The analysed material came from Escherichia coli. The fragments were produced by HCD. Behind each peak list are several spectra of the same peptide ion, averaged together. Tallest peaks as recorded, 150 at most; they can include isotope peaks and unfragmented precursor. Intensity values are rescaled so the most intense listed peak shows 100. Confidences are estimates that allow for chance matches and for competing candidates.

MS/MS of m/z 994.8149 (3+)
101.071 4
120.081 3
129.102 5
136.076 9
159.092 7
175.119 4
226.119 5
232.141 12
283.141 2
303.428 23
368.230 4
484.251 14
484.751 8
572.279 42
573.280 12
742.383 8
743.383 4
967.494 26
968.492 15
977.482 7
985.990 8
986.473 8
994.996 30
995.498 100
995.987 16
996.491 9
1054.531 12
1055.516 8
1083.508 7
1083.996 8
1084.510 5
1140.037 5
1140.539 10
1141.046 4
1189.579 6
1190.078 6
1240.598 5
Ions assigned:
572.279: y5
967.494: y9
968.492: y9 iso1
484.251: y9++
232.141: y2
573.280: y5 iso1
1054.531: y10
1140.539: b21-H2O++
136.076: Y immonium
1055.516: y10 iso1
1083.996: y19++ iso1
742.383: y7
484.751: y9++ iso1
159.092: W immonium
1083.508: y19++
1189.579: y21++
1190.078: y21++ iso1
1240.598: y11
1084.510: y19++ iso2
1140.037: y20++
226.119: internal PQ
1141.046: b21-H2O++ iso1
743.383: y7 iso1
101.071: Q immonium
175.119: y1
120.081: F immonium
283.141: internal PQG
Call: GMTTTLVLGN(deam)AFDKEYWSPQGIPQDGR, 0.90
Mods: deamidation on N10; Formula: C132H200N34O43S; Theoretical neutral mass: 2981.4229 Da; Matched intensity: 55%